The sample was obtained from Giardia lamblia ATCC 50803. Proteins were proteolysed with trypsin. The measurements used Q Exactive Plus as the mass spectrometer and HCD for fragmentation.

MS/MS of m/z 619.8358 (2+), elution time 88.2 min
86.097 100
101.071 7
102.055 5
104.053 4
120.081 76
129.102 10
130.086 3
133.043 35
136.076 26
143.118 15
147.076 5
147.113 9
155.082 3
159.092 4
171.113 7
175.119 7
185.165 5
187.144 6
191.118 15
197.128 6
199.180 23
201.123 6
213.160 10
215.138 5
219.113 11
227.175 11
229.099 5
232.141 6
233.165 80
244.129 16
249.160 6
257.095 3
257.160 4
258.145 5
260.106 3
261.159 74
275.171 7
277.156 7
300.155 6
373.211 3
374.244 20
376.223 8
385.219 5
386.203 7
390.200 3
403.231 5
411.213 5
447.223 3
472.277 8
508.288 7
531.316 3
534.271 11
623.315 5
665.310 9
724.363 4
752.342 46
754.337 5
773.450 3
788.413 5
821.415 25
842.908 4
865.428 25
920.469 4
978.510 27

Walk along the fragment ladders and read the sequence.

Charge 2+ and m/z 619.8358 put the neutral mass of the precursor at 1237.657 Da.

y fragments, read from the C-terminus, starting with one water and one proton (19.018):
y1 147.113: +128.095 = K
y2 275.171: +128.058 = Q
y3 403.231: +128.060 = Q
y4 534.271: +131.040 = M
y5 665.310: +131.039 = M
y6 752.342: +87.032 = S
y7 865.428: +113.086 = L/I
y8 978.510: +113.082 = L/I
Remaining mass between the last y ion and MH+: 260.15 = possibly F + L/I (order not shown)

b ladder from the N-terminus, baseline proton = 1.007:
b2 261.159: +260.152 = possibly F + L/I (order not shown)
b3 374.244: +113.085 = L/I

What the steps support is {260.152}LLSMMQQK; they leave the rest open. Mass does not tell L from I, so L stands for either.

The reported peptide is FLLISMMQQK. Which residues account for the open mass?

FL accounts for the 260.152 gap (calc. 260.152).
The peptide's calculated mass is 1237.656 Da.

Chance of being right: 0.99
Matched peaks: 147.113 [y1] | 275.171 [y2] | 403.231 [y3] | 534.271 [y4] | 665.310 [y5] | 752.342 [y6] | 865.428 [y7] | 978.510 [y8] | 261.159 [b2] | 374.244 [b3] | 129.102 [y1-H2O] | 130.086 [y1-NH3] | 257.160 [y2-H2O] | 258.145 [y2-NH3] | 385.219 [y3-H2O] | 386.203 [y3-NH3] | 233.165 [a2] | 199.180 [int LL-CO] | 201.123 [int IS] | 227.175 [int LL] | 260.106 [int MQ] | 86.097 [imm L/I] | 101.071 [imm Q] | 104.053 [imm M] | 120.081 [imm F]